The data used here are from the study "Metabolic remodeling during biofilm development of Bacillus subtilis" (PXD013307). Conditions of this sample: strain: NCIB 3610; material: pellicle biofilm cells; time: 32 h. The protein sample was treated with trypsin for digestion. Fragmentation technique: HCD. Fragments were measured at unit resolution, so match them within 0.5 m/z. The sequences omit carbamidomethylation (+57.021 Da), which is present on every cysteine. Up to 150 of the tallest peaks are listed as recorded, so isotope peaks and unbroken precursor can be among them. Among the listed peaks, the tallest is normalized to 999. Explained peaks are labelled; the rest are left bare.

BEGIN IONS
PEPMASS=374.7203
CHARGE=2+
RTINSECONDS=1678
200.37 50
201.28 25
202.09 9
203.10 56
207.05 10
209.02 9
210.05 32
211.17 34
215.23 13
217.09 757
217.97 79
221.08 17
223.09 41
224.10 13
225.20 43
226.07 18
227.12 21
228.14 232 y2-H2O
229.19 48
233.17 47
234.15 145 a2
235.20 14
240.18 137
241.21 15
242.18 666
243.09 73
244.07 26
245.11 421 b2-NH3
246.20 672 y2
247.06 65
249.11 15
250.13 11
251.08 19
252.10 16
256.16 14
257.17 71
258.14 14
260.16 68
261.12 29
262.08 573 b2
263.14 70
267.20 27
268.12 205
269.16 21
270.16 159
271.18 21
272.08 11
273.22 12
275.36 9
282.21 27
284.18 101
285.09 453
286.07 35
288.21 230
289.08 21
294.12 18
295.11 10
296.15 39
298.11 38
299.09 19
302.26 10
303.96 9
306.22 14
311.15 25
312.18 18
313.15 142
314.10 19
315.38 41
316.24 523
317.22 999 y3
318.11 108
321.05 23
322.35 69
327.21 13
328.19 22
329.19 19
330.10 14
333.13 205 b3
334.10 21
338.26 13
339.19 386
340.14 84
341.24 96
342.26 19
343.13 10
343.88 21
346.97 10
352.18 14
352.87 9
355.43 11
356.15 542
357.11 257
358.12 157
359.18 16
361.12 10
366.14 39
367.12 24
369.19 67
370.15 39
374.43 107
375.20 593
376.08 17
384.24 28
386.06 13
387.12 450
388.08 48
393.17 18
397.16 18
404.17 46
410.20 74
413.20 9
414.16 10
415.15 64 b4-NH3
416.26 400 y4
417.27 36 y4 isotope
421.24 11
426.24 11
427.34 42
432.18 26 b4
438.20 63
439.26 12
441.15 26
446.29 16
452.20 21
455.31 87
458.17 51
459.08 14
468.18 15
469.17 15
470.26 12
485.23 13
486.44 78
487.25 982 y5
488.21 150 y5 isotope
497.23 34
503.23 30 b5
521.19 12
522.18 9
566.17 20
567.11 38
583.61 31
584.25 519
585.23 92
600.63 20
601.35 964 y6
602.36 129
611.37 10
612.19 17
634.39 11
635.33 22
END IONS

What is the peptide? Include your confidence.
FNAVAVK
Confidence in the match: almost certain
Runners-up: none

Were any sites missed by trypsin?
No site was missed.